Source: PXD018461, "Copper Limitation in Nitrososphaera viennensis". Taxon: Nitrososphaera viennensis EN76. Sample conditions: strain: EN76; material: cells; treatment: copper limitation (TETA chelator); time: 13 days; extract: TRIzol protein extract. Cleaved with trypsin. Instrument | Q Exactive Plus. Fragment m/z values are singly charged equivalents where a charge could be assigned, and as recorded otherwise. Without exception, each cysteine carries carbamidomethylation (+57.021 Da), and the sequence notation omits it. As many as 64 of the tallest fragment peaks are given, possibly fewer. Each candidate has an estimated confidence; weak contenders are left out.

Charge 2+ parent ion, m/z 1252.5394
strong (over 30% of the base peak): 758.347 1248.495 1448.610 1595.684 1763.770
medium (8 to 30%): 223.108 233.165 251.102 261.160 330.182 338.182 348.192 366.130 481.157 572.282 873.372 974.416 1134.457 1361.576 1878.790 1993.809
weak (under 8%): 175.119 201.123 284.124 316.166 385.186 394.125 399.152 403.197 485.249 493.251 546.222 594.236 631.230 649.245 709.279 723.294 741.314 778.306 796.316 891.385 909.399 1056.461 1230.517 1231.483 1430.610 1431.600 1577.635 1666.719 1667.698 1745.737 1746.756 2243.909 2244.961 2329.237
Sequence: FLSYDDPAFSINCTDGESFYR
Confidence in the match: 0.99
Chemical formula: C112H154N26O38S
Calculated monoisotopic mass: 2503.0638 Da
Bond coverage: 18 of 20
Measured neutral mass: 2503.064 Da
Stretches of unproven order: F1-L2, G16-E17
Explained peaks: 1763.770 (y15), 1448.610 (y12), 1248.495 (y10), 1595.684 (y13), 758.347 (y6), 233.165 (a2), 1361.576 (y11), 261.160 (b2), 1878.790 (y16), 1134.457 (y9), 348.192 (b3), 572.282 (y4), 481.157 (internal SYDD), 1993.809 (y17), 223.108 (internal SY-CO), 873.372 (y7), 251.102 (internal SY), 330.182 (b3-H2O), 974.416 (y8), 338.182 (y2), 366.130 (internal SYD), 1666.719 (y14), 175.119 (y1), 316.166 (internal PAF), 741.314 (b6), 394.125 (internal YDD), 403.197 (internal PAFS), 909.399 (b8), 485.249 (y3), 201.123 (internal LS), 2243.909 (y19), 1431.600 (y12-NH3), 1056.461 (b9), 284.124 (internal DPA), 493.251 (b4-H2O), 1430.610 (y12-H2O), 723.294 (b6-H2O), 399.152 (internal DDPA), 1745.737 (y15-H2O), 891.385 (b8-H2O)